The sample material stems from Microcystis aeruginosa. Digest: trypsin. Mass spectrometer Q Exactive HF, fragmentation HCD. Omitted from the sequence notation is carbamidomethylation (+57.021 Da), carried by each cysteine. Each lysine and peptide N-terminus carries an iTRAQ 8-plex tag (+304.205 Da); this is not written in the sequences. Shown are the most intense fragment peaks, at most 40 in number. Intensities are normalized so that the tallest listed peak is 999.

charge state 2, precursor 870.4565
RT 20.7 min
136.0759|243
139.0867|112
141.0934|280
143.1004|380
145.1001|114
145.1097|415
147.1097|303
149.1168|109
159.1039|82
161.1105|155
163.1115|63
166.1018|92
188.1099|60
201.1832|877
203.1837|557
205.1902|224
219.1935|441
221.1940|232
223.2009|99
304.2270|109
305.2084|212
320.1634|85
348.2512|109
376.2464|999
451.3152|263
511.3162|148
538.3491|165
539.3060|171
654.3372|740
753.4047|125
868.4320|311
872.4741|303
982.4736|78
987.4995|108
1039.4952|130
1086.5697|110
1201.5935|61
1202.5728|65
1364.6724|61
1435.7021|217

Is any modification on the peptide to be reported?
None.

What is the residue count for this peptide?
It contains 11 residues.

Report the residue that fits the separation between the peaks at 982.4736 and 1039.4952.
The separation is 57.0216, consistent with glycine (G) at residue mass 57.0215.

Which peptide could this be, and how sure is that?
AYDVDGGGYSK
Conf.: confident

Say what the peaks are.
136.0759 Y immonium
348.2512 a1+
376.2464 b1+
451.3152 y1+
511.3162 a2+
538.3491 y2+
539.3060 b2+
654.3372 b3+
753.4047 b4+
868.4320 b5+
872.4741 y6+
982.4736 b7+
987.4995 y7+
1039.4952 b8+
1086.5697 y8+
1201.5935 y9+

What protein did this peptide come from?
thioredoxin-dependent peroxiredoxin (MAE_60930, B0JK61), residues 101 to 111.

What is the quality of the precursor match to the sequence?
m/z calculated: 870.4566. Resulting error: -0.2 ppm.